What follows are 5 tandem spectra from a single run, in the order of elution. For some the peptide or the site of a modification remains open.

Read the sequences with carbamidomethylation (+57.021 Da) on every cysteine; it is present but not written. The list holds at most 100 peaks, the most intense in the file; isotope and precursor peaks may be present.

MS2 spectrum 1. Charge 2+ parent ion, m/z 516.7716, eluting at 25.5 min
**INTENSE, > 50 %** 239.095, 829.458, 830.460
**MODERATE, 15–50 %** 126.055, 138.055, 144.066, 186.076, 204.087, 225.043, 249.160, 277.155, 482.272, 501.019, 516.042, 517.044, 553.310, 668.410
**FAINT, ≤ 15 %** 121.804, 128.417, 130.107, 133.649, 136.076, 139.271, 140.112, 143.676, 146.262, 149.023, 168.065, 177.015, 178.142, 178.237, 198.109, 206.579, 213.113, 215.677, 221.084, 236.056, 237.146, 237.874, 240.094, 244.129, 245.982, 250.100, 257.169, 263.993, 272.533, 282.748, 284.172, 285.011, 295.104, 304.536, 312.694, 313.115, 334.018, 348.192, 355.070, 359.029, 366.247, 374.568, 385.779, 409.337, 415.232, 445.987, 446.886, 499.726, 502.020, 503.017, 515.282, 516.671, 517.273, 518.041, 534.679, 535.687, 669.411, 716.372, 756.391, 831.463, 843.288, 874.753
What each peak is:
284.17	y2
482.27	y4
553.31	y5
716.37	y6
277.16	b2
348.19	b3
249.16	a2
138.06	HexNAc fragment oxonium
144.07	HexNAc fragment oxonium
168.07	HexNAc-2H2O oxonium
186.08	HexNAc-H2O oxonium
204.09	HexNAc oxonium
415.23	Y0++
829.46	Y0
136.08	Y immonium
830.46	Y0 iso1
831.46	Y0 iso2
Possible identities:
1. LYAPT[Glycan:O-HexNAc1]HK | strong, 90%
Modifications: O-linked sugar of composition HexNAc1 on T5 | Monoisotopic mass: 1031.5288 Da | Error: -0.1 ppm | Neutral mass: 1031.529 Da | Residues whose order the peaks leave open: P4-T5, H6-K7

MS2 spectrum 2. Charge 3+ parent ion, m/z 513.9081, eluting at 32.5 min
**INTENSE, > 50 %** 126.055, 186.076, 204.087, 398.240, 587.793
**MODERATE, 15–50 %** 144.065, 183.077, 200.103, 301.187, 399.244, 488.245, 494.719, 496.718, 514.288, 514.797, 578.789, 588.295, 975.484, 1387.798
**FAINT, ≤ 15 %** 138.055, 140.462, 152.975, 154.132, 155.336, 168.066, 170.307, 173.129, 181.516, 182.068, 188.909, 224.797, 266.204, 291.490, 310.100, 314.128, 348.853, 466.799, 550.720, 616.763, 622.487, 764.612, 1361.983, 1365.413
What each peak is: none made
Possible identities: no reliable match
Neutral mass: 1538.702 Da

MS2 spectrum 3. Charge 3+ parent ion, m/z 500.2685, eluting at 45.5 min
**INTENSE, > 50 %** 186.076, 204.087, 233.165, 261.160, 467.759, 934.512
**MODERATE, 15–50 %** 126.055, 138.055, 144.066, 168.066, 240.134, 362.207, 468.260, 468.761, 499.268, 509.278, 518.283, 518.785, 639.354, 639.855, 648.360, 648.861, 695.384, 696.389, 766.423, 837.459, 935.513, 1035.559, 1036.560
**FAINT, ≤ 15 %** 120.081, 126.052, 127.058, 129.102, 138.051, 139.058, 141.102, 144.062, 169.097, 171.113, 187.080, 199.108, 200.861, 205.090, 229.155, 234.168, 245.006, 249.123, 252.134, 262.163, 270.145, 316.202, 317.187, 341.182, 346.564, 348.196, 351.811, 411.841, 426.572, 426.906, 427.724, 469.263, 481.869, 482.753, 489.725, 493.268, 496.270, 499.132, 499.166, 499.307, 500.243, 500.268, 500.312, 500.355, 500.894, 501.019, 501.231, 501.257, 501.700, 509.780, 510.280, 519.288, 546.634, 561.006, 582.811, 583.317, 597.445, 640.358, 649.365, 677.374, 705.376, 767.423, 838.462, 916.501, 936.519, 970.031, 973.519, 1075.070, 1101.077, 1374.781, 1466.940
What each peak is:
695.38	y6
348.20	y6++
766.42	y7
837.46	y8
261.16	b2
362.21	b3
934.51	b9
467.76	b9++
1035.56	b10
518.28	b10++
129.10	y1-H2O
677.37	y6-H2O
582.81	y11-H2O++
583.32	b6-H2O
916.50	b9-H2O
509.28	b10-H2O++
233.17	a2
138.06	HexNAc fragment oxonium
144.07	HexNAc fragment oxonium
168.07	HexNAc-2H2O oxonium
186.08	HexNAc-H2O oxonium
204.09	HexNAc oxonium
648.36	Y0++
500.27	parent+++
141.10	int PA-CO
169.10	int PA
171.11	int TP-CO
199.11	int TP
240.13	int PAA
249.12	int FT
252.13	int TPA-H2O
270.15	int TPA
341.18	int TPAA
120.08	F immonium
139.06	HexNAc fragment oxonium iso1
187.08	HexNAc-H2O oxonium iso1
205.09	HexNAc oxonium iso1
234.17	a2 iso1
262.16	b2 iso1
468.26	b9++ iso1
468.76	b9++ iso2
469.26	b9++ iso3
509.78	b10-H2O++ iso1
510.28	b10-H2O++ iso2
518.79	b10++ iso1
519.29	b10++ iso2
648.86	Y0++ iso1
649.37	Y0++ iso2
696.39	y6 iso1
767.42	y7 iso1
838.46	y8 iso1
935.51	b9 iso1
936.52	b9 iso2
1036.56	b10 iso1
Possible identities:
1. IFTPAAPVHTNK, carrying O-linked sugar of composition HexNAc1 (+203.079 Da) at an undetermined site | strong, 90%
Neutral mass: 1497.784 Da

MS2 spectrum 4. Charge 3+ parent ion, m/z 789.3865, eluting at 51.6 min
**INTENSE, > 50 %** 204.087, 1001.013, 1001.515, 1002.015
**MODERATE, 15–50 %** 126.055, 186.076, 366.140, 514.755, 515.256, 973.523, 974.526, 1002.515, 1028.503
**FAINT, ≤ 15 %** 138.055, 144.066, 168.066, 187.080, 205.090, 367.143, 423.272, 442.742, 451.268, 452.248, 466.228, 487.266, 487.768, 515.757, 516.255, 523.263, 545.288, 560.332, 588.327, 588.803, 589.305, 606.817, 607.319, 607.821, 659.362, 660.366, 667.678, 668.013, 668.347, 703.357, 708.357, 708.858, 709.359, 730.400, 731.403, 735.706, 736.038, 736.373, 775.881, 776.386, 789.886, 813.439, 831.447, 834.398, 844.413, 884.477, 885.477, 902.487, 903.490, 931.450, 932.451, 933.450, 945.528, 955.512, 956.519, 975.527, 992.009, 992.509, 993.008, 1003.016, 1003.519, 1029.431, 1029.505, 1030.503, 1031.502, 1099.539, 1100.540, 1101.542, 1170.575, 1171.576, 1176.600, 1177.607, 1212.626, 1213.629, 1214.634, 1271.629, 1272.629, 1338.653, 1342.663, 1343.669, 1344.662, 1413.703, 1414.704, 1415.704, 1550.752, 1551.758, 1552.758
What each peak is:
545.29	y4
703.36	y6
834.40	y7
931.45	y8
466.23	y8++
1028.50	y9
514.76	y9++
1099.54	y10
1170.58	y11
1271.63	y12
1342.66	y13
1413.70	y14
1550.75	y15
775.88	y15++
844.41	y16++
451.27	b4
588.33	b5
659.36	b6
730.40	b7
831.45	b8
902.49	b9
973.52	b10
487.27	b10++
813.44	b8-H2O
884.48	b9-H2O
442.74	b9-H2O++
955.51	b10-H2O
423.27	a4
560.33	a5
945.53	a10
138.06	HexNAc fragment oxonium
144.07	HexNAc fragment oxonium
168.07	HexNAc-2H2O oxonium
186.08	HexNAc-H2O oxonium
204.09	HexNAc oxonium
366.14	HexHexNAc oxonium
667.68	Y0+++
1001.01	Y0++
187.08	HexNAc-H2O oxonium iso1
205.09	HexNAc oxonium iso1
367.14	HexHexNAc oxonium iso1
487.77	b10++ iso1
515.26	y9++ iso1
515.76	y9++ iso2
516.26	y9++ iso3
660.37	b6 iso1
668.01	Y0+++ iso1
668.35	Y0+++ iso2
731.40	b7 iso1
776.39	y15++ iso1
885.48	b9-H2O iso1
903.49	b9 iso1
932.45	y8 iso1
933.45	y8 iso2
956.52	b10-H2O iso1
974.53	b10 iso1
975.53	b10 iso2
1001.52	Y0++ iso1
1002.02	Y0++ iso2
1002.52	Y0++ iso3
1029.51	y9 iso1
1030.50	y9 iso2
1031.50	y9 iso3
1100.54	y10 iso1
1101.54	y10 iso2
1171.58	y11 iso1
1272.63	y12 iso1
1343.67	y13 iso1
1344.66	y13 iso2
1414.70	y14 iso1
1415.70	y14 iso2
1551.76	y15 iso1
1552.76	y15 iso2
Possible identities:
1. LSLHHAATAAPPMGTPLCR, carrying O-linked sugar of composition HexNAc1Hex1 (+365.132 Da) at an undetermined site | strong, 90%
Neutral mass: 2365.138 Da

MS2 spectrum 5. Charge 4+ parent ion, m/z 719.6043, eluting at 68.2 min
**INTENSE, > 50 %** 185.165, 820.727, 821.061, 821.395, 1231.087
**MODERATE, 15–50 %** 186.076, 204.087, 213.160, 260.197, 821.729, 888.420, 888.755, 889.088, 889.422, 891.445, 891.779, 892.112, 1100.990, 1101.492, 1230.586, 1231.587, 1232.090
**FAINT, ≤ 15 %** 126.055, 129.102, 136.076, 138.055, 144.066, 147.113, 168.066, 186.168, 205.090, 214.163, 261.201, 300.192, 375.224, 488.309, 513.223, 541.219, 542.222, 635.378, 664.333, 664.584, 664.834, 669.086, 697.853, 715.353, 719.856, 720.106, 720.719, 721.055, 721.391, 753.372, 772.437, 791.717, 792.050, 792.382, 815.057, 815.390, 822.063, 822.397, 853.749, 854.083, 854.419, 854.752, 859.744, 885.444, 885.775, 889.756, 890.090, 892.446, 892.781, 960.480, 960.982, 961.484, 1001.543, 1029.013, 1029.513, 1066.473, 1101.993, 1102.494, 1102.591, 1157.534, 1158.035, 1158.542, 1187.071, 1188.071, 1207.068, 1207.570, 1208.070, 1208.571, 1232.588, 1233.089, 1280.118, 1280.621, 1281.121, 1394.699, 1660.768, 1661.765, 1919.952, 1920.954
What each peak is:
147.11	y1
260.20	y2
375.22	y3
488.31	y4
635.38	y5
772.44	y6
1001.54	y8
1102.59	y9
1394.70	y11
697.85	y11++
1919.95	y18
960.48	y18++
1029.01	y19++
1187.07	y22++
791.72	y22+++
1230.59	y23++
820.73	y23+++
1280.12	y24++
853.75	y24+++
213.16	b2
300.19	b3
753.37	b7
1207.07	b23++
129.10	y1-H2O
185.17	a2
138.06	HexNAc fragment oxonium
144.07	HexNAc fragment oxonium
168.07	HexNAc-2H2O oxonium
186.08	HexNAc-H2O oxonium
204.09	HexNAc oxonium
891.45	Y0+++
136.08	Y immonium
186.17	a2 iso1
205.09	HexNAc oxonium iso1
214.16	b2 iso1
261.20	y2 iso1
792.05	y22+++ iso1
792.38	y22+++ iso2
821.06	y23+++ iso1
821.40	y23+++ iso2
821.73	y23+++ iso3
854.08	y24+++ iso1
854.42	y24+++ iso2
854.75	y24+++ iso3
891.78	Y0+++ iso1
892.11	Y0+++ iso2
892.45	Y0+++ iso3
960.98	y18++ iso1
961.48	y18++ iso2
1029.51	y19++ iso1
1207.57	b23++ iso1
1208.07	b23++ iso2
1208.57	b23++ iso3
1231.09	y23++ iso1
1231.59	y23++ iso2
1232.09	y23++ iso3
1280.62	y24++ iso1
1281.12	y24++ iso2
1920.95	y18 iso1
Possible identities:
1. LVSGMQHPGSAGGVYETTQHFIDIK with O-linked sugar of composition HexNAc1 (+203.079 Da); the site is not settled | strong, 90%
Neutral mass: 2874.388 Da

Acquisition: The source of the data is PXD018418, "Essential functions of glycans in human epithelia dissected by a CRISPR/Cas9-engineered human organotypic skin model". Sample from Homo sapiens. Enzyme used for proteolysis: trypsin. Source instrument: Orbitrap Fusion Lumos.